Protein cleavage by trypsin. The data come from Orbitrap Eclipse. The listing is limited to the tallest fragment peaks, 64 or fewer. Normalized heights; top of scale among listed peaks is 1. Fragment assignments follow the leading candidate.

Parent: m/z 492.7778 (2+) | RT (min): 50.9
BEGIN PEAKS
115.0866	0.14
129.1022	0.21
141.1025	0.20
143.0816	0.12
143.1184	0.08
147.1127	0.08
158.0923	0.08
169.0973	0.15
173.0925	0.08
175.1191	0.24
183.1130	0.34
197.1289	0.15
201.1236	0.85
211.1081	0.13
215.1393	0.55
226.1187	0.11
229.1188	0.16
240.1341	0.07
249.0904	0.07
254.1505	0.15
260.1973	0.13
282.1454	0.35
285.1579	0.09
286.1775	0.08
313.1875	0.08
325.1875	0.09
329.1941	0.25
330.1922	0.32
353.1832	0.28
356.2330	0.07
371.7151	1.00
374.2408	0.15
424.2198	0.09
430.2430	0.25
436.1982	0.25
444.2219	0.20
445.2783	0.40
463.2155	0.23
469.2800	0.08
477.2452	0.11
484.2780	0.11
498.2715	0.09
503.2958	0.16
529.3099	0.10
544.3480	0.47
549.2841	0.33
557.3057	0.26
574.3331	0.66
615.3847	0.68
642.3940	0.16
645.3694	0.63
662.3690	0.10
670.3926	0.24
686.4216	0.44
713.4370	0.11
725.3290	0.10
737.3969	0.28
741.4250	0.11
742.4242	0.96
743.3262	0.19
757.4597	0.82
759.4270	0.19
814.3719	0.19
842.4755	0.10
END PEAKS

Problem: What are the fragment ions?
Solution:
158.09	y1-NH3
175.12	y1
215.14	a2
240.13	internal PAA
371.72	y7^2
503.30	y4
557.31	y5-NH3
574.33	y5
645.37	y6
742.42	y7

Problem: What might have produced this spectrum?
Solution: {"ELPAANITR": "confident, 99%"}
Probable second peptide in the scan: EVAAAVANIK (2+, m/z 493.29): y1 147.11, b2 229.12, y2 260.20, y3 374.24, y4 445.28, y5 544.35, y6 615.38, y7 686.42, y8 757.46